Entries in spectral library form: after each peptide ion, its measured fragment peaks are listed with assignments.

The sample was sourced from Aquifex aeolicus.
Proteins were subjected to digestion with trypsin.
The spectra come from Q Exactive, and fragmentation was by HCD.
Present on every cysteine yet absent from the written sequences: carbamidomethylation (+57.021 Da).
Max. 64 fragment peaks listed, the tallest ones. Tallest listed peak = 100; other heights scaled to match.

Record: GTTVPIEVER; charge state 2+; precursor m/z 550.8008
(155.118 3)
(157.134 3)
(169.097 2)
(170.093 6)
(171.113 11)
(173.129 6) = internal TV-CO
(175.119 10) = y1
(183.113 2) = internal TV-H2O
(183.150 3) = internal PI-CO
(185.129 2)
(185.165 8)
(196.108 2)
(197.129 4) = internal VP
(199.108 2)
(201.124 3) = internal TV
(209.140 2)
(211.144 3) = internal PI
(213.160 3)
(215.103 4)
(217.118 4)
(218.095 3)
(224.103 17)
(227.103 4)
(242.113 30) = b3-H2O
(242.149 10)
(249.159 2)
(260.124 6) = b3
(295.176 6)
(303.177 5)
(313.186 5)
(323.172 2)
(327.240 2)
(328.186 3)
(331.198 4)
(340.188 4) = internal PIE
(341.182 9) = b4-H2O
(344.679 2)
(371.708 15) = y6++
(403.230 4) = y3
(419.226 5)
(427.722 2)
(515.255 4)
(518.814 5)
(532.273 6) = y4
(582.286 8)
(590.290 3)
(628.343 4)
(645.357 3) = y5
(688.352 8)
(703.371 4)
(725.384 2) = y6-NH3
(742.409 100) = y6
(745.350 14)
(774.412 3)
(775.384 10)
(841.471 4) = y7
(854.440 10)
(858.438 4)
(888.468 6)
(889.437 17)
(929.482 3)
(942.523 5) = y8
(986.493 7)
(1003.491 5)
Posterior probability: 99%

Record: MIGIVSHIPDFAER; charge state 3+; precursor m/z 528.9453
(159.091 16)
(169.096 12)
(169.133 8)
(171.112 18)
(172.115 33)
(175.118 25) = y1
(183.112 10)
(183.149 9)
(185.165 9)
(187.107 11)
(187.143 8)
(197.128 31)
(200.139 27)
(201.123 20)
(211.143 11)
(213.159 6)
(215.138 38)
(217.136 96) = a2
(221.091 9)
(225.098 11)
(225.122 8)
(228.134 40)
(229.117 18)
(233.164 12)
(243.133 13)
(245.131 11) = b2
(251.149 9)
(268.164 8)
(282.182 7)
(284.170 7)
(286.138 11)
(302.114 8)
(302.152 9) = b3
(324.165 12) = internal VSH
(326.134 7)
(338.182 15) = internal SHI
(343.162 33)
(357.213 10) = internal GIVS
(385.211 9)
(449.202 13)
(464.261 8)
(466.279 7)
(472.272 13)
(482.273 52)
(484.271 9)
(494.269 15)
(522.264 23) = y4
(544.285 9)
(563.297 10)
(595.355 21)
(607.355 19)
(647.342 8)
(670.849 28) = y12++
(676.384 14)
(694.424 21)
(727.402 9) = y13++
(734.347 100) = y6
(775.456 7)
(793.492 19)
(846.483 14)
(847.430 29) = y7
(944.519 8)
(984.495 9) = y8
(1071.521 17) = y9
Posterior probability: 99%

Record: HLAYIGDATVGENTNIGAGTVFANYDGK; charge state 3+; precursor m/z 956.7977
(200.139 9) = internal NI-CO
(204.135 17) = y2
(216.098 17) = internal NT
(223.155 13) = a2
(228.134 6) = internal NI
(244.165 6)
(251.150 33) = b2
(301.113 7) = internal GEN
(304.176 10) = b3-H2O
(319.161 15) = y3
(322.187 12) = b3
(330.141 7) = internal NTN
(368.195 6)
(457.255 6) = a4
(462.733 6) = b9-H2O++
(482.223 23) = y4
(485.250 23) = b4
(512.268 11) = b10-H2O++
(543.315 6)
(581.296 8)
(596.266 30) = y5
(598.339 24) = b5
(629.295 6)
(655.355 6) = b6
(667.306 28) = y6
(712.364 10)
(712.843 12) = b14-H2O++
(713.355 19)
(721.843 20) = b14++
(735.374 7)
(769.871 7) = b15-H2O++
(770.380 24) = b7
(814.373 63) = y7
(835.410 17) = b16++
(841.414 20) = b8
(913.442 19) = y8
(924.451 19) = b9-H2O
(942.466 30) = b9
(1014.499 16) = y9
(1023.530 21) = b10-H2O
(1036.530 8)
(1037.548 12)
(1038.536 6)
(1041.536 42) = b10
(1045.483 9)
(1053.489 6) = y10-H2O
(1054.494 9) = y10-NH3
(1071.511 43) = y10
(1098.558 13) = b11
(1142.548 20) = y11
(1181.556 9) = y12-H2O
(1182.571 22)
(1199.569 100) = y12
(1227.594 24) = b12
(1260.627 6)
(1312.643 16) = y13
(1314.669 6)
(1341.646 9) = b13
(1426.693 12) = y14
(1488.734 6)
(1556.731 9) = b15
(1557.727 12) = b15 iso1
(1669.840 7)
(1670.816 8)
Posterior probability: 99%

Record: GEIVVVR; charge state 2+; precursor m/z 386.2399
(153.066 5)
(158.093 4) = y1-NH3
(159.077 30) = a2
(171.077 43)
(171.150 5)
(175.119 29) = y1
(182.045 5)
(183.150 5)
(185.129 4)
(185.165 47)
(187.071 36) = b2
(189.087 10)
(197.129 4)
(198.059 4)
(199.072 6)
(199.145 5)
(199.181 10)
(201.123 32)
(204.134 7)
(213.160 15)
(215.140 4)
(219.080 28)
(246.181 12)
(257.159 10) = y2-NH3
(261.155 12)
(273.168 10)
(274.188 8) = y2
(279.084 7)
(288.203 3)
(300.156 7) = b3
(310.176 6)
(314.153 3)
(317.219 5)
(335.191 7)
(336.149 4)
(344.192 7)
(353.669 4)
(357.160 5)
(368.069 6)
(373.255 56) = y3
(377.226 4)
(392.193 3)
(393.217 4)
(394.111 4)
(401.212 4)
(408.190 5)
(457.277 8)
(460.257 24)
(472.256 5)
(472.324 100) = y4
(501.305 4)
(521.276 6)
(524.258 29)
(525.227 8)
(525.269 5)
(539.306 4)
(541.219 5)
(545.330 23)
(546.326 10)
(554.280 9)
(558.325 34)
(585.408 54) = y5
(657.393 8)
(660.357 4)
Posterior probability: 99%

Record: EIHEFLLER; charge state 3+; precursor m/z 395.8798
(158.320 8)
(159.091 20)
(170.060 26)
(171.149 9)
(175.119 59) = y1
(196.567 7)
(199.180 22)
(215.138 11) = a2
(233.166 22)
(269.124 10)
(291.624 18)
(292.542 9)
(299.136 9)
(304.161 45) = y2
(333.653 8)
(350.165 8)
(354.720 10)
(362.185 20) = b3-H2O
(364.161 23)
(417.245 100) = y3
(451.226 10)
(491.227 53) = b4-H2O
(506.272 13)
(509.233 9) = b4
(530.331 10) = y4
(532.263 35)
(565.310 16)
(592.142 9)
(593.338 13)
(603.328 29)
(610.299 11)
(638.292 40) = b5-H2O
(656.302 11) = b5
(676.324 16)
(679.328 16)
(736.416 9)
(736.990 8)
Posterior probability: 99%